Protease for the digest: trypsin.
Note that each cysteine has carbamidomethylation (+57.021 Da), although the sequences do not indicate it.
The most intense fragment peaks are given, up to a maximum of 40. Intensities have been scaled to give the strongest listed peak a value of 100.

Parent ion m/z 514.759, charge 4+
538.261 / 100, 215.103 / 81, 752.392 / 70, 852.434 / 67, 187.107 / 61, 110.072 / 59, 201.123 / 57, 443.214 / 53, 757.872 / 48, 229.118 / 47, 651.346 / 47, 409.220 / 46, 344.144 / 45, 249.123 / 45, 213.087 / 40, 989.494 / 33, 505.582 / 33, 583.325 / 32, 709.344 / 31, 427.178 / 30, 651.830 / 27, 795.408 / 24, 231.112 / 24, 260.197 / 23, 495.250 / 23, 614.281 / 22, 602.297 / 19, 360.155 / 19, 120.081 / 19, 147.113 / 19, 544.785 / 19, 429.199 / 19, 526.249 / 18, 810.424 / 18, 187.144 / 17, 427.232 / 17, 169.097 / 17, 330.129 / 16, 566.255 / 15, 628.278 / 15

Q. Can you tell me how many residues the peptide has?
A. 18 amino acid residues.

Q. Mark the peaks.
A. y1 (147.11), y2 (260.20), y6 (795.41), y7 (852.43), y8 (989.49), y8++ (495.25), y9++ (544.79), y10++ (602.30), y11++ (651.83), y12++ (709.34), y13++ (757.87), y13+++ (505.58), b2 (215.10), b4 (443.21), a2 (187.11), DI-CO internal (201.12), PD internal (213.09), DI internal (229.12), DVD internal (330.13), DID internal (344.14), DVDV internal (429.20), PDVDV internal (526.25), immonium H (110.07)

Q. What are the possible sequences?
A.
- VDIDVPDVDVHGPDWHLK: almost certain

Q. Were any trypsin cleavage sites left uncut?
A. The peptide contains none.

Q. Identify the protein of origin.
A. AHNAK nucleoprotein (Ahnak, E9Q616), residues 2606 to 2623.

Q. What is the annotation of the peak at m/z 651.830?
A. At m/z 651.830 the ion is y11++, which denotes the last 11 residues (VDVHGPDWHLK), charge 2+.

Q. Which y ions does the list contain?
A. y1, y2, y6, y7, y8, y9, y10, y11, y12 and y13.